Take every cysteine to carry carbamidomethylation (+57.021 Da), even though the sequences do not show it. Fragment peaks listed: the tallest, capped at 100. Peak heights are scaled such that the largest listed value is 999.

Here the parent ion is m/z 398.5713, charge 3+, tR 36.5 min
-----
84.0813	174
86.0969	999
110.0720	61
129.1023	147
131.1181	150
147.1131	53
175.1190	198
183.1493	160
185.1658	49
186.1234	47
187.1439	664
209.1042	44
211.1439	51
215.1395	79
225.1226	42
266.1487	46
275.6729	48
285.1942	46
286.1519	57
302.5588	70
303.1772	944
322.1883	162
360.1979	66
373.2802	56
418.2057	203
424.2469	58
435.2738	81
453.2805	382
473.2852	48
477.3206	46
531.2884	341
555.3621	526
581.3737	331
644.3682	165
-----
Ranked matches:
1) GKVPAPIIDQR (confident, 99%)
PTMs: none; Monoisotopic mass: 1192.6928 Da; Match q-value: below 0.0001; Observed mass: 1192.692 Da; Order not fixed by the main ion series: G1-K2, P4-A5
Fragment assignments: 84.0813 (K-17 immonium); 86.0969 (L/I immonium); 175.1190 (y1); 183.1493 (internal-PI-28); 186.1234 (b2); 211.1439 (internal-PI); 266.1487 (y4^2); 275.6729 (b6^2); 285.1942 (b3); 286.1519 (y2-17); 303.1772 (y2); 418.2057 (y3); 435.2738 (b5-18); 453.2805 (b5); 531.2884 (y4); 644.3682 (y5)

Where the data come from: This one is from Microbacterium sp. Sample conditions: strain: Viu2A. Protease: trypsin. Note that the instrument was Q Exactive HF.